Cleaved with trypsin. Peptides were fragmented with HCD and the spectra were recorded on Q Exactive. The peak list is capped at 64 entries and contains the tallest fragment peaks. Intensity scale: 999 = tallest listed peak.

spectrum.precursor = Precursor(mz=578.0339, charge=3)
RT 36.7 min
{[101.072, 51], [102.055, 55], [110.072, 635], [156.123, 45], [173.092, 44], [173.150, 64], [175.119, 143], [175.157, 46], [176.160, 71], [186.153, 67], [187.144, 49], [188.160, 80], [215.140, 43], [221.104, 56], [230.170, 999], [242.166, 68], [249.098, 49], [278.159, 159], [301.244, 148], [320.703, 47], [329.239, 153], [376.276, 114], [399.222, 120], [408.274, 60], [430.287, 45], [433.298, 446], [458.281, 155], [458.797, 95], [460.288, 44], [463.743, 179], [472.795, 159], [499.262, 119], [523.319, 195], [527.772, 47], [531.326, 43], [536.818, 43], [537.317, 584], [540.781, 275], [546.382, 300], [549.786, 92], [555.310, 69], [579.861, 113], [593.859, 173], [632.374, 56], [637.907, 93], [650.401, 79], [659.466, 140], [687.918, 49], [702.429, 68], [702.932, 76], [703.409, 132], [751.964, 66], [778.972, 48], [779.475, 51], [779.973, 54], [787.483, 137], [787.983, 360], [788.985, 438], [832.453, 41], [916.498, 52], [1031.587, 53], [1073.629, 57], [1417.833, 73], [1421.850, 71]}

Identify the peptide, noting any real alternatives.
{"(tmt)-VEK(tmt)EEIIGK(tmt)": "99%"}

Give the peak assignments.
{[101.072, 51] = unassigned, [102.055, 55] = imm E, [110.072, 635] = unassigned, [156.123, 45] = unassigned, [173.092, 44] = unassigned, [173.150, 64] = unassigned, [175.119, 143] = unassigned, [175.157, 46] = unassigned, [176.160, 71] = unassigned, [186.153, 67] = unassigned, [187.144, 49] = unassigned, [188.160, 80] = unassigned, [215.140, 43] = unassigned, [221.104, 56] = unassigned, [230.170, 999] = cleaved tag, [242.166, 68] = unassigned, [249.098, 49] = unassigned, [278.159, 159] = unassigned, [301.244, 148] = a_1, [320.703, 47] = unassigned, [329.239, 153] = b_1, [376.276, 114] = y_1, [399.222, 120] = unassigned, [408.274, 60] = b_3^2, [430.287, 45] = a_2, [433.298, 446] = y_2, [458.281, 155] = b_2, [458.797, 95] = unassigned, [460.288, 44] = unassigned, [463.743, 179] = unassigned, [472.795, 159] = b_4^2, [499.262, 119] = unassigned, [523.319, 195] = unassigned, [527.772, 47] = unassigned, [531.326, 43] = unassigned, [536.818, 43] = unassigned, [537.317, 584] = b_5^2, [540.781, 275] = unassigned, [546.382, 300] = y_3, [549.786, 92] = unassigned, [555.310, 69] = unassigned, [579.861, 113] = unassigned, [593.859, 173] = b_6^2, [632.374, 56] = unassigned, [637.907, 93] = y_7^2, [650.401, 79] = b_7^2, [659.466, 140] = y_4, [687.918, 49] = unassigned, [702.429, 68] = y_8^2, [702.932, 76] = y_8^2 iso1, [703.409, 132] = unassigned, [751.964, 66] = unassigned, [778.972, 48] = unassigned, [779.475, 51] = unassigned, [779.973, 54] = unassigned, [787.483, 137] = unassigned, [787.983, 360] = unassigned, [788.985, 438] = unassigned, [832.453, 41] = unassigned, [916.498, 52] = unassigned, [1031.587, 53] = unassigned, [1073.629, 57] = b_5, [1417.833, 73] = unassigned, [1421.850, 71] = unassigned}